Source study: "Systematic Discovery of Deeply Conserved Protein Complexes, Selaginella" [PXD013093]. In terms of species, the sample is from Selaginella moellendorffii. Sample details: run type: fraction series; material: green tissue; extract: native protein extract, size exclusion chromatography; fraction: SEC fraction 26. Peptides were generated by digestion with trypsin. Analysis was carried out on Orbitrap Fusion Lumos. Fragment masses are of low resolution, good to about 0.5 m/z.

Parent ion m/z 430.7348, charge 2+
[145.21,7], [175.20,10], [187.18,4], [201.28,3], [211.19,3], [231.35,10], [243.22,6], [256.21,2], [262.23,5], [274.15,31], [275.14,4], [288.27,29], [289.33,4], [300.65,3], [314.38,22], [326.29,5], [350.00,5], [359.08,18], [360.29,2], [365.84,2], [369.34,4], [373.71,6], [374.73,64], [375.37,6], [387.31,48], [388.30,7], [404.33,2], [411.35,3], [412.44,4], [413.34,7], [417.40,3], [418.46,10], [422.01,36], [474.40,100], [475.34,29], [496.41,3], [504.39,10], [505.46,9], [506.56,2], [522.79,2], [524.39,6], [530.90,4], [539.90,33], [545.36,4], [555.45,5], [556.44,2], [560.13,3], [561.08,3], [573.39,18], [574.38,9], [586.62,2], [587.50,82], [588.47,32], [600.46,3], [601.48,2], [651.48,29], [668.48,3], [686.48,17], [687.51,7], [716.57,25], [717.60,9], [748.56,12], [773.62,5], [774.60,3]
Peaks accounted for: y1 at 175.20; y2 at 288.27; y3 at 474.40; y4 at 587.50; y5 at 716.57; y5^2 at 359.08; y6 at 773.62; b2 at 145.21; b3 at 274.15; b4 at 387.31; b5 at 573.39; b6 at 686.48; b3-H2O at 256.21; b4-H2O at 369.34; b5-H2O at 555.45; b6-H2O at 668.48; a5 at 545.36; precursor-H2O^2 at 422.01; b4 M+1 at 388.30; y3 M+1 at 475.34; b5-H2O M+1 at 556.44; y4 M+1 at 588.47; b6 M+1 at 687.51; y5 M+1 at 717.60; y6 M+1 at 774.60
Best candidate: SGELWLR
ID confidence: 99%
Elemental formula: C39H61N11O11; Monoisotopic mass: 859.4552 Da; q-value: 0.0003; Precursor neutral mass: 859.455 Da; Residues the ladder does not order: none